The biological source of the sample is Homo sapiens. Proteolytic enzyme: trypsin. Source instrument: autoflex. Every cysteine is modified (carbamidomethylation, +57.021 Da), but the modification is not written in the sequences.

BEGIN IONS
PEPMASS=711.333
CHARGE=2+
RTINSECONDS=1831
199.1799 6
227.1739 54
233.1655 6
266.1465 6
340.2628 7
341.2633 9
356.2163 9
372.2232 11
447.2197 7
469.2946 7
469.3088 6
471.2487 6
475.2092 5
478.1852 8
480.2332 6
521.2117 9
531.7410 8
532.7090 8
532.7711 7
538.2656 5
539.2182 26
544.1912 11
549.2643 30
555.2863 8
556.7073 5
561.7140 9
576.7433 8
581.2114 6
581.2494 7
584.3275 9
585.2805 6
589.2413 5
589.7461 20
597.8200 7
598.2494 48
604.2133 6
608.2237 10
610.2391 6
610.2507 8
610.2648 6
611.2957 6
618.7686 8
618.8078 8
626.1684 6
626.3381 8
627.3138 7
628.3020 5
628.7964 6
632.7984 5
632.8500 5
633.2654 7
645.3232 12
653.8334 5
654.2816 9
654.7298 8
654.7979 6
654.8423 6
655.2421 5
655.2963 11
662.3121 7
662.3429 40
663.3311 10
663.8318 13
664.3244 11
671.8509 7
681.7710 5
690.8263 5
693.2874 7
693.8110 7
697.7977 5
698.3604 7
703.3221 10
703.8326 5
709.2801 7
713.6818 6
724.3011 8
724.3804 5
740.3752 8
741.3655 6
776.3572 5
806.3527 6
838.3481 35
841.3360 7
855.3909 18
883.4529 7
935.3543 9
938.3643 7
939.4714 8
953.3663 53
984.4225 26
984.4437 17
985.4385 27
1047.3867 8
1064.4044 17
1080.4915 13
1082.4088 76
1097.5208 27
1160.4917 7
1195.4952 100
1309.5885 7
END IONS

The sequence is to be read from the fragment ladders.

Precursor (2+) at m/z 711.333: neutral mass 1420.651 Da.

Reading from the C-terminal end, the y series starts at water plus a proton (19.018):
y ion 372.2232: +353.2054 = a gap of unknown composition
y ion 539.2182: +166.9950 = S(+79.97)
y ion 610.2648: +71.0466 = A
y ion 724.3011: +114.0363 = N
y ion 838.3481: +114.0470 = N
y ion 953.3663: +115.0182 = D
y ion 1082.4088: +129.0425 = E
y ion 1195.4952: +113.0864 = L/I
Delta (MH+ - last y): 226.16 = possibly L/I + L/I

b series, read from the N-terminus, starting from a proton (1.007):
b2 227.1739: +226.1666 = possibly L/I + L/I
b3 340.2628: +113.0889 = L/I
b4 469.3088: +129.0460 = E
b5 584.3275: +115.0187 = D
b6 698.3604: +114.0329 = N
b8 883.4529: +185.0925 = a gap that fits A + N, or G + Q (order open)

Sequence with mass gaps: <gap 226.1666>LEDNNAS[Phospho]<gap 353.2054>. Leu and Ile weigh the same, so both are written L.

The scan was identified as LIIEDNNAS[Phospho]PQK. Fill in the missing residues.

226.1666: LI, 226.168 by calculation
353.2054: PQK, 353.206 by calculation
Whole peptide: calculated 1420.660 Da, measured 1420.651.

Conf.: 0.99
Interpreted peaks: a2 199.18; b2 227.17; b3 340.26; int. IIE 356.22; y3 372.22; b4 469.31; y4-H2O 521.21; y9-H2O^2 532.71; y4 539.22; y10-H3PO4^2 549.26; b5 584.33; y10-H2O^2 589.24; y10-NH3^2 589.75; y10^2 598.25; y5 610.26; y6-H3PO4 626.34; y11^2 654.80; precursor-H3PO4^2 662.34; b6 698.36; y6 724.30; y7-H3PO4 740.38; y7 838.35; y8-H3PO4 855.39; b8 883.45; y8-H2O 935.35; y8 953.37; y9-H3PO4 984.44; y9-H2O 1064.40; y9 1082.41; y10-H3PO4 1097.52; y10 1195.50